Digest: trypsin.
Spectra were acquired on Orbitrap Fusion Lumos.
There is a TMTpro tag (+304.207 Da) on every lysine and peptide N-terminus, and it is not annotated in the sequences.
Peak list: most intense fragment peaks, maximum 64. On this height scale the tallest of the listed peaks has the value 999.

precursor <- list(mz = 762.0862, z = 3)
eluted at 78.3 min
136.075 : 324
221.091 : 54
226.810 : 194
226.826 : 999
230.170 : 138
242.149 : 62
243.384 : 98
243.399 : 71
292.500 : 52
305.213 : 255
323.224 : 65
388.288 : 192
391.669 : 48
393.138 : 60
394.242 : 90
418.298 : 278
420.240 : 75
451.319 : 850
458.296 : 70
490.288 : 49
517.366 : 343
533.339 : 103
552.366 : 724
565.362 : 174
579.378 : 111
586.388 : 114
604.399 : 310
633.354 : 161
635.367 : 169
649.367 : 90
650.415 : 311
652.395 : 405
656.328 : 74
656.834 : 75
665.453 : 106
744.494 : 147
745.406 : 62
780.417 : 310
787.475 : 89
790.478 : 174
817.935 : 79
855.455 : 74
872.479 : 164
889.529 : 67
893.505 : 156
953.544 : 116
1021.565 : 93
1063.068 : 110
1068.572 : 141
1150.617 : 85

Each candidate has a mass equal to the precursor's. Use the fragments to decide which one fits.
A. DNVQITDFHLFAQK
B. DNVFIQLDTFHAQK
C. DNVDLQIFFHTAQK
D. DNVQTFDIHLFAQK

Selected: B, DNVFIQLDTFHAQK.

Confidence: 90%
Peaks accounted for: 451.32 -> y1 | 650.42 -> y3 | 780.42 -> b4 | 305.21 -> intact tag | 633.35 -> b3 | 893.51 -> b5 | 579.38 -> y2 | 1021.57 -> b6 | 394.24 -> y4²⁺ | 787.48 -> y4 | 1150.62 -> y7 | 817.94 -> b11²⁺ | 420.24 -> b1
Probably co-isolated: LVSWYDNETGYSNK, charge 3, m/z 762.06; its peaks: 517.37 -> b2 | 565.36 -> y2 | 604.40 -> b3 | 652.40 -> y3 | 790.48 -> b4 | 872.48 -> y5 | 953.54 -> b5 | 1068.57 -> b6